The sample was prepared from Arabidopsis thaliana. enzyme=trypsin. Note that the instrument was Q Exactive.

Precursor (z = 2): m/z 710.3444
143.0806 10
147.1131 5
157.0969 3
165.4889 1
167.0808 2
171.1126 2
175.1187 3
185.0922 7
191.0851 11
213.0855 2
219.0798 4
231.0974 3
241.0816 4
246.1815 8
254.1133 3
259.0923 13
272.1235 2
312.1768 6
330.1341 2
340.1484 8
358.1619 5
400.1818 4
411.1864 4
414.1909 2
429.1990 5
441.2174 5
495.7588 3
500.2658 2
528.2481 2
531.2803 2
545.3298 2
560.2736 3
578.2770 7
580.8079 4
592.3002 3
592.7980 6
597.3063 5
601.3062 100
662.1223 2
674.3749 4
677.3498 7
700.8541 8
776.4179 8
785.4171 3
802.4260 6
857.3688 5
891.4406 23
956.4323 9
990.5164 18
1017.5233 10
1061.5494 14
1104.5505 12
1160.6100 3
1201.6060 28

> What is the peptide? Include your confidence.
- SMPSSQQEEAVVK (confidence 99%)

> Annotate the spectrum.
147.11 y1, 157.10 internal-PS-CO, 167.08 internal-PS-H2O, 171.11 internal-AV, 185.09 internal-PS, 191.09 a2, 219.08 b2, 231.10 internal-EE-CO, 241.08 internal-EE-H2O, 246.18 y2, 254.11 internal-PSS-H2O, 259.09 internal-EE, 272.12 internal-PSS, 400.18 internal-PSSQ, 429.20 internal-EEAV, 545.33 y5, 592.30 y11-H2O^2+, 592.80 y11-NH3^2+, 601.31 y11^2+, 674.37 y6, 802.43 y7, 1017.52 y9, 1104.55 y10, 1201.61 y11

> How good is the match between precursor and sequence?
Theoretical m/z = 710.3428, thus error = +2.2 ppm.

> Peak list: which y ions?
y1, y2, y5, y6, y7, y9, y10 and y11.

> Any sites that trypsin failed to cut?
None.